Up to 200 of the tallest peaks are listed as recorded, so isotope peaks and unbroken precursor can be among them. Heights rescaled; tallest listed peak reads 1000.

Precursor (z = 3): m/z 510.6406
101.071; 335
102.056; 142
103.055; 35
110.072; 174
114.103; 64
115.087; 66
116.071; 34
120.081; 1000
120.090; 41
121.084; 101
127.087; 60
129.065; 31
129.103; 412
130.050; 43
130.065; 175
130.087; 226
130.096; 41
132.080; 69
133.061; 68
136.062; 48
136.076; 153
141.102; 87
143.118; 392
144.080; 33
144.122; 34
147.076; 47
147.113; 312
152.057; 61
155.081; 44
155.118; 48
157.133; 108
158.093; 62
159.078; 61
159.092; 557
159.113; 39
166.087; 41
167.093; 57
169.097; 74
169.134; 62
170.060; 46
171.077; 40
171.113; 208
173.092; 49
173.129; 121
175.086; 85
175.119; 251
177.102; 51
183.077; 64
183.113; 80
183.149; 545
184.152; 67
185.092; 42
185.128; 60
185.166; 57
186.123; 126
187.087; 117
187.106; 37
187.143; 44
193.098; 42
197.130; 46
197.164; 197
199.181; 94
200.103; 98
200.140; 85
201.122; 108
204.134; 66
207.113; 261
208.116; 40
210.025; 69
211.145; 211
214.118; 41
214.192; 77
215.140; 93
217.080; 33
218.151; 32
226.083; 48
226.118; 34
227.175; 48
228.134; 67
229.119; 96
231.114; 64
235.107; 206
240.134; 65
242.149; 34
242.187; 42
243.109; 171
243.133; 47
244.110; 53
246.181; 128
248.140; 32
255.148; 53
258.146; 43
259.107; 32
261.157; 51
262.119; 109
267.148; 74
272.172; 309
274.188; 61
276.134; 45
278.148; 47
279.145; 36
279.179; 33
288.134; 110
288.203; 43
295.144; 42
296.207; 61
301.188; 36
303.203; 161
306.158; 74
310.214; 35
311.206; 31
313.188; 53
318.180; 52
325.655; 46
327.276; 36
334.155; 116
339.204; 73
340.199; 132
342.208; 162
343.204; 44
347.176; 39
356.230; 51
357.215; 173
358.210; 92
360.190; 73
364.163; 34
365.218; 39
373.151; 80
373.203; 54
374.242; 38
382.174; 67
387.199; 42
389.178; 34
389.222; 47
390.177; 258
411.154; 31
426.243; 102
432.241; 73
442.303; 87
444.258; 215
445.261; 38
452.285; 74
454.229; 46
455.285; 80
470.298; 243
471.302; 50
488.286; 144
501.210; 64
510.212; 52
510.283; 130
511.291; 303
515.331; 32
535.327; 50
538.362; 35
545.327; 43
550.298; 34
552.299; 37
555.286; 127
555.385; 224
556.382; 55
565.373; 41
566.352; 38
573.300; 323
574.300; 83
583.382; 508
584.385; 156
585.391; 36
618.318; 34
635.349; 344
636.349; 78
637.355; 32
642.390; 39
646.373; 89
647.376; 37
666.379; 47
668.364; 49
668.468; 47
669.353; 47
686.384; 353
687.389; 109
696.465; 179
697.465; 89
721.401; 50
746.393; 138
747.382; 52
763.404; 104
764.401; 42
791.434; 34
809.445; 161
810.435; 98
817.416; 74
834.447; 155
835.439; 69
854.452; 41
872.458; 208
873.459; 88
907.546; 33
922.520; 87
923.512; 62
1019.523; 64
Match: KLDLLIAQFNQVK (prob. 0.99)
PTMs: none
Formula: C71H120N18O19
Calculated monoisotopic mass: 1528.8977 Da
Bond coverage: 11 of 12
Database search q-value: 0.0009
Protein match: TIGR02449 family protein (A1356_16630, A0A177NRS7)
Protein positions: 18-30
Observed mass: 1528.900 Da
Residues whose order the peaks leave open: K1-L2
Fragment matches: 101.07 imm. Q, 120.08 imm. F, 121.08 imm. F M+1, 129.10 y1-H2O, 130.09 y1-NH3, 147.11 y1, 214.19 a2, 242.19 b2, 246.18 y2, 313.19 internal-IAQ, 318.18 y5++, 339.20 b3-H2O, 356.23 y3-H2O, 357.22 b3, 374.24 y3, 390.18 internal-QFN, 442.30 a4, 452.29 b4-H2O, 455.29 internal-LDLL, 470.30 b4, 471.30 b4 M+1, 488.29 y4, 555.39 a5, 565.37 b5-H2O, 566.35 b5-NH3, 583.38 b5, 584.39 b5 M+1, 585.39 b5 M+2, 635.35 y5, 636.35 y5 M+1, 637.36 y5 M+2, 668.47 a6, 696.47 b6, 697.47 b6 M+1, 763.40 y6, 764.40 y6 M+1, 817.42 y7-NH3, 834.45 y7

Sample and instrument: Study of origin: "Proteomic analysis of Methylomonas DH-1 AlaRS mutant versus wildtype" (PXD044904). The biological source of the sample is Methylomonas sp. Proteins were proteolysed with trypsin. MS instrument: Q Exactive Plus | fragmentation: HCD.